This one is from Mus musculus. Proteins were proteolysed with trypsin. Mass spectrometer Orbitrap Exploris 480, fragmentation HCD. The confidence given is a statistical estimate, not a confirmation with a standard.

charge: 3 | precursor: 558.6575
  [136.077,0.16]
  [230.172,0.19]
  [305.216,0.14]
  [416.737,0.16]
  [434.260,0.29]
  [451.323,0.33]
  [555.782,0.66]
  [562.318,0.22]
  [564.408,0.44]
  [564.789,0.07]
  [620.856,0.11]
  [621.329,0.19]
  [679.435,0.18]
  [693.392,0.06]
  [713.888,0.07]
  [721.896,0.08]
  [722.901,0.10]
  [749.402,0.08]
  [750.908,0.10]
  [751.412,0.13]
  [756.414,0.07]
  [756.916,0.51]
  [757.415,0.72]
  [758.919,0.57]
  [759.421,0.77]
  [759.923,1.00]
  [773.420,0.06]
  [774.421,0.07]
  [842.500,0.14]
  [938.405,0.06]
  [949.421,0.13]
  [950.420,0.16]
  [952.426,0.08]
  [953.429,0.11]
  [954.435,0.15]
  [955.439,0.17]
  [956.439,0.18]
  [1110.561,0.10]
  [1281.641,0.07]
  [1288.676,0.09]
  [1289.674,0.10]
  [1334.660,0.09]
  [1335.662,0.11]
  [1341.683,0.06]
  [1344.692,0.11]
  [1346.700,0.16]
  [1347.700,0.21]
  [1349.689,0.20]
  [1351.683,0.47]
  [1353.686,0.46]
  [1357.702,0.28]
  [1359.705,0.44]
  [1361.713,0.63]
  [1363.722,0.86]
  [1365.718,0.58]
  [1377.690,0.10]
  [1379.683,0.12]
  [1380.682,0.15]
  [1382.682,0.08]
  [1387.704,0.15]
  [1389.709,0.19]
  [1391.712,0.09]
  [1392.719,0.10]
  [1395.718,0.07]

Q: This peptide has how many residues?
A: It contains 8 residues.

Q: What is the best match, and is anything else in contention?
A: [TMTpro]-EQNRYDLK[TMTpro] - high, 99%

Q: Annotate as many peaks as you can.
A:
- 136.077: Y immonium
- 305.216: intact tag
- 416.737: b4^2+
- 434.260: b1
- 451.323: y1
- 555.782: b6^2+
- 562.318: b2
- 564.408: y2
- 620.856: y7^2+
- 679.435: y3
- 842.500: y4
- 1110.561: b6

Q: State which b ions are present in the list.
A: b1, b2, b4 and b6.

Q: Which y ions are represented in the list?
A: y1, y2, y3, y4 and y7.

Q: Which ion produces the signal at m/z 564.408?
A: m/z 564.408 corresponds to y2, i.e. the last 2 residues (LK), charge 1+.

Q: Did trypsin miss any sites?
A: Cleavage was missed after R4, for a total of 1.